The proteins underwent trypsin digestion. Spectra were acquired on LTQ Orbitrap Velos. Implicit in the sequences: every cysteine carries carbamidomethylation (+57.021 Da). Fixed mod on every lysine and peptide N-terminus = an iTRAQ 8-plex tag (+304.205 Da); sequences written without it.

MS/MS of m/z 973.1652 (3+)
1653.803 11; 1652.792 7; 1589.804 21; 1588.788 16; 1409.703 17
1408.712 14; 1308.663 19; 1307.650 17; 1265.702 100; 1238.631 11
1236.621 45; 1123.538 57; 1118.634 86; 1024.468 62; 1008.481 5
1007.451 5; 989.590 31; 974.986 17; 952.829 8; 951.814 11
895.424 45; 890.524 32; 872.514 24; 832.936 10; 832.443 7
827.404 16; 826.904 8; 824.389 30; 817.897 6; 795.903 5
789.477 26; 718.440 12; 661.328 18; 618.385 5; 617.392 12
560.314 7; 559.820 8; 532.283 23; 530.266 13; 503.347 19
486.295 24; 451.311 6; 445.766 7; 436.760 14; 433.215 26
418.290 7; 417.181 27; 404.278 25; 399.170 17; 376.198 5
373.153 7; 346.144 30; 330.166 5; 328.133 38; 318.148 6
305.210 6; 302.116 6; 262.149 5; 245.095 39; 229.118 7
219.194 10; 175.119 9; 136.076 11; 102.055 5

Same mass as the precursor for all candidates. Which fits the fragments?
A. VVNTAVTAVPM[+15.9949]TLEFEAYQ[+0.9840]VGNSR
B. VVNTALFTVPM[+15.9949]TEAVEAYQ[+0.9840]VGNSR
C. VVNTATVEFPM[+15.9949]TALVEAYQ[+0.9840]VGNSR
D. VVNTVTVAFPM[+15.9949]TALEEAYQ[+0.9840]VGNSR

C, which is VVNTATVEFPM[+15.9949]TALVEAYQ[+0.9840]VGNSR.

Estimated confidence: fairly high, 90%
Other candidates: VVNTATVEFP[+15.9949]MTALVEAYQ[+0.9840]VGNSR [very low, 10%]
Annotated peaks under the best match:
mz,ion
1265.702,b9
1118.634,b8
1024.468,y9
1123.538,y10
1236.621,y11
895.424,y8
245.095,int(PM[+15.9949])
328.133,int(PM[+15.9949]T-H2O)
890.524,b6
989.590,b7
824.389,y7
346.144,int(PM[+15.9949]T)
417.181,int(PM[+15.9949]TA)
789.477,b5
433.215,y4
404.278,b1
872.514,b6-H2O
532.283,y5
1589.804,y15-CH4SO isotope
503.347,b2
1308.663,y12 isotope
661.328,y6
1307.650,y12
1588.788,y15-CH4SO
1408.712,y13
530.266,int(PM[+15.9949]TAL)
617.392,b3
718.440,b4
136.076,imm(Y)
1653.803,y15 isotope
175.119,y1
826.904,y15(2+)
1652.792,y15
229.118,int(VE)
817.897,y15-H2O(2+)
305.210,whole tag
330.166,int(TVE)
102.055,imm(E)
376.198,y3
1007.451,y9-NH3
262.149,y2